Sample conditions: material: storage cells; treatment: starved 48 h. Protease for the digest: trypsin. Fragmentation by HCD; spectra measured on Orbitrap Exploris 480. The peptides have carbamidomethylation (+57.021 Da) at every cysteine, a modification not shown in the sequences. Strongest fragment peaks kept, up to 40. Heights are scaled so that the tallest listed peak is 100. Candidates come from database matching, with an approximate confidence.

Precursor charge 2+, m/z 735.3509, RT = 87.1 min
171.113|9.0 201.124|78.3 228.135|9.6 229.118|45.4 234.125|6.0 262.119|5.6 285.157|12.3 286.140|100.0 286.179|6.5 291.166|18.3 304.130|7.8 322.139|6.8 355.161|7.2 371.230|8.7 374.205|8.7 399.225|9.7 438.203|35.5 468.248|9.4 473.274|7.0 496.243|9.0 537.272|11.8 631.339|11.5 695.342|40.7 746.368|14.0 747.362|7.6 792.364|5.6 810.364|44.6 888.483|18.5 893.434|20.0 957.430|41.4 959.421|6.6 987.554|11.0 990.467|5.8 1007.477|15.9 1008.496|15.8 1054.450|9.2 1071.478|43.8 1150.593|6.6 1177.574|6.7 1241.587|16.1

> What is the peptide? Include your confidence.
{"DLGLNFDGTVM(+15.99)SGK": 0.99}

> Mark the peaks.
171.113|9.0 [int LG] 201.124|78.3 [a2] 228.135|9.6 [int LN] 229.118|45.4 [b2] 234.125|6.0 [int NF-CO] 262.119|5.6 [int NF] 285.157|12.3 [int GLN] 286.140|100.0 [b3] 286.179|6.5 [unassigned] 291.166|18.3 [y3] 304.130|7.8 [unassigned] 322.139|6.8 [unassigned] 355.161|7.2 [unassigned] 371.230|8.7 [a4] 374.205|8.7 [y4-CH4SO] 399.225|9.7 [b4] 438.203|35.5 [y4] 468.248|9.4 [unassigned] 473.274|7.0 [y5-CH4SO] 496.243|9.0 [b5-NH3] 537.272|11.8 [y5] 631.339|11.5 [y7-CH4SO] 695.342|40.7 [y7] 746.368|14.0 [y8-CH4SO] 747.362|7.6 [unassigned] 792.364|5.6 [y8-H2O] 810.364|44.6 [y8] 888.483|18.5 [unassigned] 893.434|20.0 [y9-CH4SO] 957.430|41.4 [y9] 959.421|6.6 [unassigned] 987.554|11.0 [unassigned] 990.467|5.8 [unassigned] 1007.477|15.9 [y10-CH4SO] 1008.496|15.8 [unassigned] 1054.450|9.2 [y10-NH3] 1071.478|43.8 [y10] 1150.593|6.6 [unassigned] 1177.574|6.7 [unassigned] 1241.587|16.1 [y12]

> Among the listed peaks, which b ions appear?
b2, b3 and b4.

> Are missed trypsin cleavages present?
No site was missed.

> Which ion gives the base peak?
m/z 286.140 is assigned as b3, that is, the first 3 residues (DLG), charge 1+.

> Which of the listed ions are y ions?
y3, y4, y5, y7, y8, y9, y10 and y12.